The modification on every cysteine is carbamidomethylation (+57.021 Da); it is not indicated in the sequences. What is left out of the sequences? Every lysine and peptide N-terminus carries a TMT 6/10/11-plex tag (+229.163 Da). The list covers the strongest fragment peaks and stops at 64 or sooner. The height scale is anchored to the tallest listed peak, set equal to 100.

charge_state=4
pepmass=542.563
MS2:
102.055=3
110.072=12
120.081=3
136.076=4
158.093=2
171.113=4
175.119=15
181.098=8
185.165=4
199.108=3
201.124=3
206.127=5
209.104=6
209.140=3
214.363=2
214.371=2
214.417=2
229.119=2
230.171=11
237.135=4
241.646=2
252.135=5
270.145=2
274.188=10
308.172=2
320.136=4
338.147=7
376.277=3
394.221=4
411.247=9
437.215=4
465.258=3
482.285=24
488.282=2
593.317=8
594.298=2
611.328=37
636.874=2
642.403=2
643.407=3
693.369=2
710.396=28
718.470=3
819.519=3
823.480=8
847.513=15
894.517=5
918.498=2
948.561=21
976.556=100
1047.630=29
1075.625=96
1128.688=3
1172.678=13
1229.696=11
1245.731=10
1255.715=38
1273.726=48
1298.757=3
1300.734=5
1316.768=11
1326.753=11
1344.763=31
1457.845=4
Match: MKEEVPTALVEAHVR
Posterior probability: 99%
PTMs: only the fixed ones; Formula: C90[13C]8H165N23[15N]2O27S; Theoretical neutral mass: 2166.2237 Da; Matched intensity: 93%; Protein's organism: Homo sapiens; Observed mass: 2166.223 Da; Order taken from the database: M1-K2
Identified fragments:
- imm E, 102.055
- imm H, 110.072
- y1-NH3, 158.093
- int(PT-CO), 171.113
- y1, 175.119
- int(PT-H2O), 181.098
- int(PT), 199.108
- int(EV-CO), 201.124
- y3++, 206.127
- int(AH), 209.104
- int(HV-CO), 209.140
- int(EV), 229.119
- intact tag, 230.171
- int(HV), 237.135
- y4++, 241.646
- int(PTA-H2O), 252.135
- int(PTA), 270.145
- y2, 274.188
- int(AHV), 308.172
- int(EAH-H2O), 320.136
- int(EAH), 338.147
- y3-NH3, 394.221
- y3, 411.247
- int(VEAH), 437.215
- y4-NH3, 465.258
- y4, 482.285
- y5-H2O, 593.317
- y5-NH3, 594.298
- y5, 611.328
- y6-NH3, 693.369
- y6, 710.396
- b2, 718.470
- a3, 819.519
- y7, 823.480
- b3, 847.513
- y8, 894.517
- a4, 948.561
- b4, 976.556
- a5, 1047.630
- b5, 1075.625
- b6, 1172.678
- a7, 1245.731
- b7-H2O, 1255.715
- b7, 1273.726
- a8, 1316.768
- b8-H2O, 1326.753
- b8, 1344.763
- b9, 1457.845

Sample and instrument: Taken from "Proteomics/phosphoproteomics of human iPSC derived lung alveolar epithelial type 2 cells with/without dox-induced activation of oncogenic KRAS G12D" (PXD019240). Sample origin: Homo sapiens. Conditions of this sample: strain: iPSC line with NKX2-1 GFP and SFTPC tdTomato reporters; material: iPSC-derived alveolar epithelial type 2 cells; genotype: doxycycline-inducible KRAS G12D in AAVS1; extract: whole proteome; tmt mix: doxycycline vs vehicle. enzyme=trypsin. Tandem mass spectra were obtained on Q Exactive HF-X. These are deconvoluted peaks, so an ion of higher charge, the precursor included, can appear at its 1+ m/z.